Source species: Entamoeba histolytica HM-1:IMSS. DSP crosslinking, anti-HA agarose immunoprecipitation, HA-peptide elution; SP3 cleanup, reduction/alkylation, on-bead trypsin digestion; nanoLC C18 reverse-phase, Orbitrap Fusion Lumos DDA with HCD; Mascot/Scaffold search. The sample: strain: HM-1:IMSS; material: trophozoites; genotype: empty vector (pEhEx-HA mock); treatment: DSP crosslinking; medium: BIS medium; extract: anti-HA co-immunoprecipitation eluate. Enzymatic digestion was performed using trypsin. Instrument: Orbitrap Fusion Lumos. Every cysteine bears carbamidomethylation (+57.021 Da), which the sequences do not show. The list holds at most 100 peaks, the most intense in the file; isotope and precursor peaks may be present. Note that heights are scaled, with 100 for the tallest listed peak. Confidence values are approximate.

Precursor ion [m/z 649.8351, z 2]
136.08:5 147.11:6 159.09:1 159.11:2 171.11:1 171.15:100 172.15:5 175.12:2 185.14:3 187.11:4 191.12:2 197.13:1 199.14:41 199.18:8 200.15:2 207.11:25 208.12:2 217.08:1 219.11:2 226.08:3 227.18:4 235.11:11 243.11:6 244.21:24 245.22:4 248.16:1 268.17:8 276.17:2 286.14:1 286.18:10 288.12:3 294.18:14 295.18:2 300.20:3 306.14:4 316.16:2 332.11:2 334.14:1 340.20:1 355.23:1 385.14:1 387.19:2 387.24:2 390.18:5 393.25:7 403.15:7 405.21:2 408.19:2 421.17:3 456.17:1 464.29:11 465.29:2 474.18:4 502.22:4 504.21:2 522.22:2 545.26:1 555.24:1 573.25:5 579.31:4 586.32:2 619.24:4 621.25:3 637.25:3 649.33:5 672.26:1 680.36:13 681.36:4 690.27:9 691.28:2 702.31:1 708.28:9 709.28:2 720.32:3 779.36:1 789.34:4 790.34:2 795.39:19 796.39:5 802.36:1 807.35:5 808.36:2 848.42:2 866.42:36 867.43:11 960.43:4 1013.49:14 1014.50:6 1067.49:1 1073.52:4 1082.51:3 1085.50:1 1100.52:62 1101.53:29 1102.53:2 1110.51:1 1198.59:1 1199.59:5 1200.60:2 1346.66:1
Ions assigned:
147.11,y1 +K
294.18,y2 +F
393.25,y3 +V
464.29,y4 +A
579.31,y5 +D
680.36,y6 +T
795.39,y7 +D
866.42,y8 +A
1013.49,y9 +F
1100.52,y10 +S
1199.59,y11 +V
199.14,b2 +VV
286.18,b3 +S
276.17,y2-H2O
848.42,y8-H2O
1082.51,y10-H2O
268.17,b3-H2O
171.15,a2
159.11,internal VS-CO
171.11,internal AV
187.11,internal VS
191.12,internal FA-CO
207.11,internal SF-CO
217.08,internal DT
219.11,internal FA
235.11,internal SF
286.14,internal DAV
288.12,internal ADT
306.14,internal SFA
332.11,internal DTD
334.14,internal FAD
387.19,internal TDAV
403.15,internal ADTD
405.21,internal VSFA
421.17,internal SFAD
172.15,a2 13C
200.15,b2 13C
208.12,internal SF-CO 13C
295.18,y2 13C
465.29,y4 13C
681.36,y6 13C
796.39,y7 13C
867.43,y8 13C
1014.50,y9 13C
1101.53,y10 13C
1102.53,y10 13C2
1200.60,y11 13C
Sequences that fit:
  VVSFADTDAVFK - high, 99%
PTMs: none
Calculated monoisotopic mass: 1297.6554 Da
Mass error: +0.2 ppm
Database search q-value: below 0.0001
Precursor neutral mass: 1297.656 Da
Order not shown by the fragments: none